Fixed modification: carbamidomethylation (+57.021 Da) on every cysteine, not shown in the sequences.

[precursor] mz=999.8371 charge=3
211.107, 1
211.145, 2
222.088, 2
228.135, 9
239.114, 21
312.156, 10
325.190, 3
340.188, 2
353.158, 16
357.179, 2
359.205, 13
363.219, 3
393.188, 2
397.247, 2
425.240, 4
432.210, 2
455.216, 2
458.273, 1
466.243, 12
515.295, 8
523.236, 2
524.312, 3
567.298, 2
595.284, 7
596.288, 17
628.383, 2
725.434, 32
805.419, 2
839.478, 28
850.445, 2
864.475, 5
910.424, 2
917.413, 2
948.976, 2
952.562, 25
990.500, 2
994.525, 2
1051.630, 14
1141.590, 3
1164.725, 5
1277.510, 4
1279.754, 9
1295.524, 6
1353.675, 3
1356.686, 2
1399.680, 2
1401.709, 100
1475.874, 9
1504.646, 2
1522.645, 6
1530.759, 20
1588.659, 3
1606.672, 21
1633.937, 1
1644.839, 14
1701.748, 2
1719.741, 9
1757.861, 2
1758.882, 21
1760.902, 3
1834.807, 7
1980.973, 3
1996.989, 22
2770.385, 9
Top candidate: INPIEDM[Oxidation]PHDAN[Deamidated]GTPVDIVLNPLGVPSR
Conf.: highly likely
Also possible: n/a
Modified residues: oxidation on M7 and deamidation on N12 | Monoisotopic mass: 2996.4913 Da | Precursor error: -0.6 ppm | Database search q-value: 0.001 | Precursor neutral mass: 2996.489 Da
Peak labels: 359.205 is y3, 458.273 is y4, 515.295 is y5, 628.383 is y6, 725.434 is y7, 363.219 is y7^2+, 839.478 is y8, 952.562 is y9, 1051.630 is y10, 1164.725 is y11, 1279.754 is y12, 1475.874 is y14, 1633.937 is y16, 2770.385 is y26, 228.135 is b2, 325.190 is b3, 1522.645 is b14, 917.413 is b17^2+, 211.107 is b2-17, 1504.646 is b14-18, 1701.748 is b16-17, 312.156 is int PVD, 340.188 is int PIE, 425.240 is int PVDI, 455.216 is int PIED, 524.312 is int PVDIV

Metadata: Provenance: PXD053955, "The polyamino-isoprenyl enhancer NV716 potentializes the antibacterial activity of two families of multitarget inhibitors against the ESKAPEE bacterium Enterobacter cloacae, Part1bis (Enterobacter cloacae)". Derived from Enterobacter cloacae. The study tests whether the membrane-permeabilizing enhancer NV716 lets oxadiazolone (OX) and cyclipostin/cyclophostin (CyC) inhibitors act on Enterobacter cloacae. It identifies their protein targets by click-chemistry activity-based protein profiling. Cultures were treated with alkyne probes iBPyneOX or CyC32yne plus NV716, or DMSO plus NV716 as the control. Biotin-clicked proteins were enriched on streptavidin and compared by label-free quantification. Sample conditions: strain: ATCC 23355; material: cell lysate; extract: streptavidin enrichment of click-labelled proteins. Digestion enzyme: trypsin. MS used: Q Exactive Plus. Processing: isotope clusters collapsed and converted to charge 1; other peaks left as measured.